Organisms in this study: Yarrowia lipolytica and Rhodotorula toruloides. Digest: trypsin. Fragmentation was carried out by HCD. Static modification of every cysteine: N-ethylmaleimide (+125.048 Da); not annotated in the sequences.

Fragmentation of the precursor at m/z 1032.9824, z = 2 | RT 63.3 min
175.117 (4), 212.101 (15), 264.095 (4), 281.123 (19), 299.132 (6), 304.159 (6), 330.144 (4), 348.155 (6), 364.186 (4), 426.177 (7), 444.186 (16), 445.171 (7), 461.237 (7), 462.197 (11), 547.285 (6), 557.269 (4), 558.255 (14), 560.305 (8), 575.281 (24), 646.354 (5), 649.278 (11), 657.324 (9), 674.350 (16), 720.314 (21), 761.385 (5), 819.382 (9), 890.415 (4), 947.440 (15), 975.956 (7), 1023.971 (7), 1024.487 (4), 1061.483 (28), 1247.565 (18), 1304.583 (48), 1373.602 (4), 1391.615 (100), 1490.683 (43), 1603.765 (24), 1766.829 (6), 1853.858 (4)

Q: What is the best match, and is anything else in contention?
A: NPSYLVSGWNGAVASEEER
Confidence: almost certain

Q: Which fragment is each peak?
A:
175.117: y1
304.159: y2
649.278: y5
720.314: y6
819.382: y7
890.415: y8
947.440: y9
1061.483: y10
1247.565: y11
1304.583: y12
1391.615: y13
1490.683: y14
1603.765: y15
1766.829: y16
1853.858: y17
975.956: y18^2
212.101: b2
299.132: b3
462.197: b4
575.281: b5
674.350: b6
761.385: b7
1373.602: y13-H2O
281.123: b3-H2O
444.186: b4-H2O
445.171: b4-NH3
557.269: b5-H2O
558.255: b5-NH3
657.324: b6-NH3
547.285: a5
646.354: a6
1023.971: precursor-H2O^2
330.144: PSY-H2O internal
348.155: PSY internal
364.186: SYL internal
461.237: PSYL internal
560.305: PSYLV internal

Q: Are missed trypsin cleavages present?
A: No site was missed.

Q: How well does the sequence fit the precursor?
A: Calculated m/z 1032.9847 implies an error of -2.2 ppm.